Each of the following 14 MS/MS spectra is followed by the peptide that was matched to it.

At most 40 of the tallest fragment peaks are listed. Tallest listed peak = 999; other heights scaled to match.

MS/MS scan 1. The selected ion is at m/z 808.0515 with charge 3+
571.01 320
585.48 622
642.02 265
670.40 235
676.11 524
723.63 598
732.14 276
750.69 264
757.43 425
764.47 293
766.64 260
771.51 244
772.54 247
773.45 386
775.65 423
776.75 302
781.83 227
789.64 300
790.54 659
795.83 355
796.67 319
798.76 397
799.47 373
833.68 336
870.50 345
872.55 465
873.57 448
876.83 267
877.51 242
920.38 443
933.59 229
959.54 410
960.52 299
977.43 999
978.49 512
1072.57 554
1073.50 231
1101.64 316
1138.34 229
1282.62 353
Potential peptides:
1. IVGQNC(cam)VVSDPLYGYSFDFNK, 0.90
Error: +0.6 ppm
Marked peaks: 571.01 is y9++, 585.48 is b11++, 642.02 is b12++, 670.40 is y5+, 676.11 is y11++, 723.63 is b13++, 757.43 is y6+, 771.51 is b7+, 833.68 is b15++, 870.50 is b8+, 876.83 is b16++, 920.38 is y7+, 977.43 is y8+, 978.49 is y8+ isotope, 1072.57 is b10+, 1073.50 is b10+ isotope, 1282.62 is b12+

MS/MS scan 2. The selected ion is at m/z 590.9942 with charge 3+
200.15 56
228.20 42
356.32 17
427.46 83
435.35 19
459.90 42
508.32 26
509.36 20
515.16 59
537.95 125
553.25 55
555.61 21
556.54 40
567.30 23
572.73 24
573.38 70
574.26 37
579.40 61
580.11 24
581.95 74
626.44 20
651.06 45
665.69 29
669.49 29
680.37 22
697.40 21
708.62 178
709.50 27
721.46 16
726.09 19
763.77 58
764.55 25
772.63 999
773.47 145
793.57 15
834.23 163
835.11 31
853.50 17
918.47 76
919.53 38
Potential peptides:
1. NIQDLLRPTFPGMLR, 0.90
Error: -0.2 ppm
Marked peaks: 200.15 is a2+, 228.20 is b2+, 356.32 is b3+, 427.46 is b7++, 459.90 is y8++, 537.95 is y9++, 567.30 is b5-NH3+, 573.38 is y5+, 651.06 is y11++, 680.37 is b6-NH3+, 697.40 is b6+, 708.62 is y12++, 772.63 is y13++, 853.50 is b7+, 918.47 is y8+, 919.53 is y8+ isotope

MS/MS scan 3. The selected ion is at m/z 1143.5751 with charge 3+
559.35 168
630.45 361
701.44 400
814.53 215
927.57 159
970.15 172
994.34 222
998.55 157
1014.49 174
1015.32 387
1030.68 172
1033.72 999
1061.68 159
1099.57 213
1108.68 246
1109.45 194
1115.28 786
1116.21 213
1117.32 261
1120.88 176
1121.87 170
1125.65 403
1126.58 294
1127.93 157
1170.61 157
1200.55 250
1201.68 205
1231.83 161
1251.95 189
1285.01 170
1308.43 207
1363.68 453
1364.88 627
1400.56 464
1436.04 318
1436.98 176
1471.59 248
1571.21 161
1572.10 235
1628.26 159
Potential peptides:
1. MDSYSLFENIYPSADNQVSGIVALLAAAEALR, 0.90
Error: +1.9 ppm
Marked peaks: 559.35 is y5+, 630.45 is y6+, 701.44 is y7+, 814.53 is y8+, 927.57 is y9+, 998.55 is y10+, 1033.72 is y21++, 1115.28 is y22++, 1200.55 is b10+, 1201.68 is b10+ isotope, 1251.95 is b23++, 1308.43 is b24++, 1363.68 is b11+, 1364.88 is b25++, 1400.56 is b26++, 1436.04 is b27++, 1471.59 is b28++, 1571.21 is b30++, 1628.26 is b31++

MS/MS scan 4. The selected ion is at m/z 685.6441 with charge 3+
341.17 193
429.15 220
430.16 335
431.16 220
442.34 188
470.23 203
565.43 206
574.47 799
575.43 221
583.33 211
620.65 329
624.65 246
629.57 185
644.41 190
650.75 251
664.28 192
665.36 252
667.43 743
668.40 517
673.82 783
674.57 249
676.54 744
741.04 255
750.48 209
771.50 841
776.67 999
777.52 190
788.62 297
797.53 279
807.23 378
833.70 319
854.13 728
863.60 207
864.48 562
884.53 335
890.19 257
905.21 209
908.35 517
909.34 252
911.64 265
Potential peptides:
1. H(ox)EFSFEDPWGMTLLDSK, 0.95
Error: +0.6 ppm
Marked peaks: 430.16 is b3+, 565.43 is y10-H2O++, 574.47 is y10++, 624.65 is b10++, 664.28 is b5+, 676.54 is y6+, 741.04 is b12++, 797.53 is b13++, 854.13 is b14++, 864.48 is y8+, 908.35 is b7+, 909.34 is b7+ isotope, 911.64 is b15++

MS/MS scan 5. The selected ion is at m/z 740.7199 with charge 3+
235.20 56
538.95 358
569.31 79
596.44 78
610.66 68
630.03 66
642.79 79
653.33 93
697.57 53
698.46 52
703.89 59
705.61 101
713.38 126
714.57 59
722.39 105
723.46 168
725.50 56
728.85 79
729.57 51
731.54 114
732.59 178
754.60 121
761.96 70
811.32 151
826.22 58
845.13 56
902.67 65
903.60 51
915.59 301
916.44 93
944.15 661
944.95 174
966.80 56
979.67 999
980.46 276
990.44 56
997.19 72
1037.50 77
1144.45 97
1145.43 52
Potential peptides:
1. DLQDQITSQDPPALEPAIIR, 0.90
Error: -2.5 ppm
Marked peaks: 538.95 is y10++, 569.31 is y5+, 596.44 is y11++, 703.89 is y13++, 705.61 is b13++, 713.38 is b6+, 714.57 is b6+ isotope, 754.60 is y14++, 761.96 is b14++, 811.32 is y7+ or y15++, 979.67 is y9+, 1144.45 is b10+, 1145.43 is b10+ isotope

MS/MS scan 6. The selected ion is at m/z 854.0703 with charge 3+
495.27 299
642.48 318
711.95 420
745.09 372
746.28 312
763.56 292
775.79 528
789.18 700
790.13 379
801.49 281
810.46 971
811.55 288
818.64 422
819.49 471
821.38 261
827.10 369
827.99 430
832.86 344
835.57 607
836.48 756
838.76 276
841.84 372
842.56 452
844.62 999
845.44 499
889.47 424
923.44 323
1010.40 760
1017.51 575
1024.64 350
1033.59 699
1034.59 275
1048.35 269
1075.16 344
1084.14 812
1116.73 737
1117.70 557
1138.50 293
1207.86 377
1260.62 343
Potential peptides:
1. AAELQSHSPLDC(cam)LQSLSEVTSC(cam)K, 0.90
Error: -2.1 ppm
Marked peaks: 495.27 is y4+, 711.95 is b13++, 763.56 is y13++ or y20+++, 775.79 is b14++, 810.46 is y7+, 811.55 is y7+ isotope, 819.49 is b15++, 923.44 is y8+, 1010.40 is y9+, 1024.64 is y18++, 1033.59 is b19++, 1084.14 is b20++, 1138.50 is y10+, 1207.86 is b22++

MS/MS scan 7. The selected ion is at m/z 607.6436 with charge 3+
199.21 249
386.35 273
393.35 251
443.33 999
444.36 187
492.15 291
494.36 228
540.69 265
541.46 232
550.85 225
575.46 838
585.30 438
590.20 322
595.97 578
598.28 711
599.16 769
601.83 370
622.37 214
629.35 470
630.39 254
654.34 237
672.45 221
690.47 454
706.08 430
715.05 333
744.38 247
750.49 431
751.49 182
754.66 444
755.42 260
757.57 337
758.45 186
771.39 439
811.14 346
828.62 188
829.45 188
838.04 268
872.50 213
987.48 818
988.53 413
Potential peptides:
1. EAIKDDNWVKNDFVK, 0.99
Error: -0.8 ppm | Protein match: Malate dehydrogenase (CGI_10015642, K1PU26) | Location: 209-223
Marked peaks: 393.35 is y3+, 575.46 is y9++, 601.83 is precursor-H2O+++, 622.37 is y5+, 654.34 is b6-H2O+, 672.45 is b6+, 690.47 is y11++, 715.05 is b12++, 750.49 is y6+, 751.49 is y6+ isotope, 754.66 is y12++, 811.14 is y13++, 838.04 is b14++

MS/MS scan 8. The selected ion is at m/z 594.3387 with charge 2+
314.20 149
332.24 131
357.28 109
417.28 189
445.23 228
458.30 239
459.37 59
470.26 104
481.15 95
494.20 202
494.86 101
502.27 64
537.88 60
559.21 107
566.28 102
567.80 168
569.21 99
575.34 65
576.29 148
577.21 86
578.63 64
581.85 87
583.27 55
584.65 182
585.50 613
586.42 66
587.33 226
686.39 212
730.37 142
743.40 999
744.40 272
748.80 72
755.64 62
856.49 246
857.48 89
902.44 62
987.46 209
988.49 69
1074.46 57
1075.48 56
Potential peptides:
1. ISMIGVETPLK, 0.99
Error: -0.3 ppm
Marked peaks: 314.20 is b3-H2O+, 332.24 is b3+, 357.28 is y3+, 417.28 is a4+, 445.23 is b4+, 458.30 is y4+, 459.37 is y4+ isotope, 494.20 is y9++, 502.27 is b5+, 537.88 is y10++, 583.27 is b6-H2O+, 585.50 is precursor-H2O++, 587.33 is y5+, 686.39 is y6+, 730.37 is b7+, 743.40 is y7+, 744.40 is y7+ isotope, 856.49 is y8+, 857.48 is y8+ isotope, 987.46 is y9+, 988.49 is y9+ isotope, 1074.46 is y10+

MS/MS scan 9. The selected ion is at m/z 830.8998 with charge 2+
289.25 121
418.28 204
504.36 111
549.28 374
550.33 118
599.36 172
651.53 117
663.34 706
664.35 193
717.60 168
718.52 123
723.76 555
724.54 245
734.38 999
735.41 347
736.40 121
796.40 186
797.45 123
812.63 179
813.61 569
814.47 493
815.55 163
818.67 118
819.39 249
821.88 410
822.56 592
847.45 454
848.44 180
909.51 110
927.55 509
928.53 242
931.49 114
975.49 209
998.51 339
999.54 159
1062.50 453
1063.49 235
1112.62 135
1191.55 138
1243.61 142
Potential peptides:
1. ILDQESQIANMENR, 0.99
Error: -2.2 ppm
Marked peaks: 289.25 is y2+, 418.28 is y3+, 549.28 is y4+, 550.33 is y4+ isotope, 599.36 is b5+, 651.53 is y11-H2O++, 663.34 is y5+, 664.35 is y5+ isotope, 734.38 is y6+, 735.41 is y6+ isotope, 796.40 is b7-H2O+, 821.88 is precursor-H2O++, 847.45 is y7+, 848.44 is y7+ isotope, 909.51 is b8-H2O+, 927.55 is b8+, 928.53 is b8+ isotope, 975.49 is y8+, 998.51 is b9+, 999.54 is b9+ isotope, 1062.50 is y9+, 1063.49 is y9+ isotope, 1112.62 is b10+, 1191.55 is y10+, 1243.61 is b11+

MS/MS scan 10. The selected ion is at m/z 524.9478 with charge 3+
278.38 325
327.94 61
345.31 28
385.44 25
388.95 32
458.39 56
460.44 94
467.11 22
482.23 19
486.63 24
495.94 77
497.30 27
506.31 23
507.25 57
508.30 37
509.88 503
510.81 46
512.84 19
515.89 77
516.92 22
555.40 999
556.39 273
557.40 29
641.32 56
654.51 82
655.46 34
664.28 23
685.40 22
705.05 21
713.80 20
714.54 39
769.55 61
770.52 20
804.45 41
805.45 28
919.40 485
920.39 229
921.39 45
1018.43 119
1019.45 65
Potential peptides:
1. LPWEDYDVPLVVK, 0.99
Error: -1.3 ppm
Marked peaks: 278.38 is y5++, 327.94 is y6++, 345.31 is y3+, 385.44 is y7++, 458.39 is y4+, 460.44 is b7++, 509.88 is b8++, 555.40 is y5+, 556.39 is y5+ isotope, 641.32 is b5+, 654.51 is y6+, 664.28 is b11++, 705.05 is b12-H2O++, 769.55 is y7+, 770.52 is y7+ isotope, 804.45 is b6+, 919.40 is b7+, 920.39 is b7+ isotope, 1018.43 is b8+, 1019.45 is b8+ isotope

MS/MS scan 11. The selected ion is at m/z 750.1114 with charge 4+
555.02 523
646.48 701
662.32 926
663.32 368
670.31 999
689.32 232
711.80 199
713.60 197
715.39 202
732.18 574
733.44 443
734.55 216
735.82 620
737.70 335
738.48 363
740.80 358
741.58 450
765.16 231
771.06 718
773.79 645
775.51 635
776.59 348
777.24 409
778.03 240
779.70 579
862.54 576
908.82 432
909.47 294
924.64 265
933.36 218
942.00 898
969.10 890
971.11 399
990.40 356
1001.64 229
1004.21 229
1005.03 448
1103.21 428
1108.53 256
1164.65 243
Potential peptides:
1. LIAC(cam)LVPTQDEDVHC(cam)NAAQSLC(cam)DIVR, 0.90
Error: +0.4 ppm
Marked peaks: 662.32 is y5+, 663.32 is y5+ isotope, 670.31 is b6+, 775.51 is y6+, 776.59 is y6+ isotope, 862.54 is y7+, 924.64 is b16-H2O++ or y24+++, 933.36 is b16++, 969.10 is b17++, 990.40 is y8+, 1001.64 is y17++, 1164.65 is y20++

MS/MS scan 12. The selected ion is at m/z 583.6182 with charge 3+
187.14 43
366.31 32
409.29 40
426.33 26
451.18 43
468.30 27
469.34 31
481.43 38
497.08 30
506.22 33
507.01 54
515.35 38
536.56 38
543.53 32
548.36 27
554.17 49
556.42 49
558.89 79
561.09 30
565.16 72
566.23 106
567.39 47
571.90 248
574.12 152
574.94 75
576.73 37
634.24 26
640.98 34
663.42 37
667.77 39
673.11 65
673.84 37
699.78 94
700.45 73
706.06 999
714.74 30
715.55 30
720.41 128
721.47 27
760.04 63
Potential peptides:
1. LVQQSGSNSQGDSLSNK, 0.90
Error: -0.5 ppm
Marked peaks: 468.30 is y9++, 469.34 is b4+, 548.36 is y5+, 556.42 is b5+, 640.98 is y13++, 663.42 is y6+, 700.45 is b7+, 720.41 is y7+, 721.47 is y7+ isotope

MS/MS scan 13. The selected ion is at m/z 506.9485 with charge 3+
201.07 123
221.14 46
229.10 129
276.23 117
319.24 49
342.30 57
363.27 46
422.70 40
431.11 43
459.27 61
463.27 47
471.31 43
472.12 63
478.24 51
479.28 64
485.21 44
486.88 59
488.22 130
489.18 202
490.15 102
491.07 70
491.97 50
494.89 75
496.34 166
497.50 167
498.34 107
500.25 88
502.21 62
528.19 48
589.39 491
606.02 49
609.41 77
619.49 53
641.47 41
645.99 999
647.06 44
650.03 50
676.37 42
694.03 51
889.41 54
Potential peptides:
1. DLLWFLTKPETR, 0.99
Error: -0.4 ppm | Protein match: Uncharacterized protein (A0A8W8N1U5) | Location: 649-660
Marked peaks: 201.07 is a2+, 229.10 is b2+, 276.23 is y2+, 342.30 is b3+, 422.70 is y7++, 485.21 is y4-NH3+, 496.34 is y8++, 500.25 is b8-H2O++ or a4+, 502.21 is y4+, 528.19 is b4+, 589.39 is y9++, 645.99 is y10++, 889.41 is b7+

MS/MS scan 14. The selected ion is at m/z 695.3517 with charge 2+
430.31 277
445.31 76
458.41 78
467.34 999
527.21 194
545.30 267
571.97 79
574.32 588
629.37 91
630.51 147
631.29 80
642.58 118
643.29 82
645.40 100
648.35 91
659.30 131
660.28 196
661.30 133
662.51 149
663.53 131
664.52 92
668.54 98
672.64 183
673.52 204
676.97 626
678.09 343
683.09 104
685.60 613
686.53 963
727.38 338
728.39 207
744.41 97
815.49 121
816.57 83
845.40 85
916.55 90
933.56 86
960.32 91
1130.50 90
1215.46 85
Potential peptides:
1. IEVDTATDDRVR, 0.99
Error: -0.5 ppm
Marked peaks: 430.31 is y3+, 458.41 is y8-H2O++, 467.34 is y8++, 527.21 is y4-H2O+, 545.30 is y4+, 574.32 is y10++, 629.37 is b6+, 643.29 is y5-NH3+, 660.28 is y5+, 686.53 is precursor-H2O++, 744.41 is y6-NH3+, 845.40 is b8+, 933.56 is y8+, 960.32 is b9+, 1130.50 is y10-NH3+, 1215.46 is b11+

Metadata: Species sampled: Magallana gigas. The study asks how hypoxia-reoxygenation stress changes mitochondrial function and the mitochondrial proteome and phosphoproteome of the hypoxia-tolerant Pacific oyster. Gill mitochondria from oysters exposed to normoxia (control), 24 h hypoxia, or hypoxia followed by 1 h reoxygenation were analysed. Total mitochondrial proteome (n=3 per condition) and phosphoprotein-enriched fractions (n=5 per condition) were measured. Experimental condition: material: gill mitochondria; extract: phosphoprotein-enriched mitochondrial proteins. Proteolysis was carried out with trypsin. Fragment masses are of low resolution, good to about 0.5 m/z.